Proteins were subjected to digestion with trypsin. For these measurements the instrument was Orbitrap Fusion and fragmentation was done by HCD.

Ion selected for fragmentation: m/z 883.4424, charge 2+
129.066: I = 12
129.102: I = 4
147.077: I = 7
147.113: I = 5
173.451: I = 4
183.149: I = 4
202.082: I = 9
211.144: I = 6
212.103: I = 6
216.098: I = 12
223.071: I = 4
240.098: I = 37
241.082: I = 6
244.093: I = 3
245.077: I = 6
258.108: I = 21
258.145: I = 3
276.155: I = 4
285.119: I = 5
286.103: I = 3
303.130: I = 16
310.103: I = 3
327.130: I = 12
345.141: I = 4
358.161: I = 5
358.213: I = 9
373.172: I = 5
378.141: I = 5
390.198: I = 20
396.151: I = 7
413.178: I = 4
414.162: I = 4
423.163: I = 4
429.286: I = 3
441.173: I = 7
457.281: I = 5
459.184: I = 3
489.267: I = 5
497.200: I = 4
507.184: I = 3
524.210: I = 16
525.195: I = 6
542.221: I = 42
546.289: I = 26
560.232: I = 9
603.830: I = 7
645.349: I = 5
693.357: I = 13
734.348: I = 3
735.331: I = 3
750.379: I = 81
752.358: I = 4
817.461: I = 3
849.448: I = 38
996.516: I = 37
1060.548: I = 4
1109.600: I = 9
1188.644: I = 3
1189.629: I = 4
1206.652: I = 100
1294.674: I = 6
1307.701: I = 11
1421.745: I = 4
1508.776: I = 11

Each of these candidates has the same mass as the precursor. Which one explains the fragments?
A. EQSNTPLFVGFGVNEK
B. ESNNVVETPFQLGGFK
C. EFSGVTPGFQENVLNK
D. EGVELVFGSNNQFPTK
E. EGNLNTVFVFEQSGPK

A. Looking at matched b and y ions, we get 19 for A, 1 for B, 1 for C, 1 for D and 1 for E.

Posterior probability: 0.99
Fragment annotation: y1 147.113; y2 276.155; y3 390.198; y4 489.267; y5 546.289; y6 693.357; y7 750.379; y8 849.448; y9 996.516; y10 1109.600; y11 1206.652; y11^2 603.830; y12 1307.701; y13 1421.745; y14 1508.776; b2 258.108; b3 345.141; b4 459.184; b5 560.232; y1-18 129.102; y2-18 258.145; y3-17 373.172; y11-18 1188.644; y11-17 1189.629; y12-18^2 645.349; b2-18 240.098; b2-17 241.082; b3-18 327.130; b4-18 441.173; b5-18 542.221; b7-18 752.358; internal PL-28 183.149; internal SN 202.082; internal PL 211.144; internal QS 216.098; internal NE 244.093; internal SNT-18 285.119; internal SNT 303.130; internal PLF 358.213; internal PLFV 457.281